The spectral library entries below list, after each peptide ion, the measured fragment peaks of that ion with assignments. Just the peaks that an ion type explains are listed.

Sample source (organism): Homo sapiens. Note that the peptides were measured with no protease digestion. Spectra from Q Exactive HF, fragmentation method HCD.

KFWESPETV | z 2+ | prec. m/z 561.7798
84.0451  215 = imm(E-H2O)
84.0815  1000 = imm(K-NH3)
102.0554  142 = imm(E)
118.0867  563 = y1
120.0812  311 = imm(F)
201.1236  218 = y2-H2O
219.1343  649 = y2
276.1711  68 = b2
314.1353  56 = int ESP
328.1505  115 = int PET
403.1607  57 = int WES
427.2187  162 = y4-H2O
445.2295  62 = y4
462.2506  76 = b3
552.7747  54 = p-H2O++
591.2938  79 = b4
660.3159  108 = b5-H2O
678.3260  208 = b5
904.4222  187 = b7
How sure: 0.99